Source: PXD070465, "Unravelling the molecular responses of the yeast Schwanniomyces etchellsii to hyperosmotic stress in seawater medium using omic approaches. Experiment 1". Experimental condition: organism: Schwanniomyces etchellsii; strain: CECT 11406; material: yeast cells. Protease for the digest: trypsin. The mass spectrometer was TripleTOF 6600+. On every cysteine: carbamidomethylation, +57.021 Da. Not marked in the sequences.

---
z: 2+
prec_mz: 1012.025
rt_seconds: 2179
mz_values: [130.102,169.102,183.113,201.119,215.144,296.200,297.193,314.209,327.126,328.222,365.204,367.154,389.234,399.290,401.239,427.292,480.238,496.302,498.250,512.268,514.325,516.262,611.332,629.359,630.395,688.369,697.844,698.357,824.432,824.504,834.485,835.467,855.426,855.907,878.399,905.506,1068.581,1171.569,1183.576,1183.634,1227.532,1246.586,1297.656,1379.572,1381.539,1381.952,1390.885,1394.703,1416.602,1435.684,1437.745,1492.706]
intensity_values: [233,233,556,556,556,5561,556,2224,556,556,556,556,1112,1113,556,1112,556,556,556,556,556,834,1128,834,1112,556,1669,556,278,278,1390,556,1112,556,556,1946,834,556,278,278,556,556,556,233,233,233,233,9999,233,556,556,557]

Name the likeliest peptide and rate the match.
{"VTILSDPNDYAGFLQELK": "99%"}

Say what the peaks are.
183.113 b2-H2O | 296.200 b3-H2O | 314.209 b3 | 328.222 int. TIL | 389.234 y3 | 427.292 b4 | 514.325 b5 | 611.332 b6-H2O | 629.359 b6 | 697.844 y12 2+ | 834.485 y7 | 855.426 y15 2+ | 905.506 y8 | 1068.581 y9 | 1171.569 b11-H2O | 1183.576 y10 | 1246.586 b12 | 1297.656 y11 | 1394.703 y12 | 1492.706 y13-NH3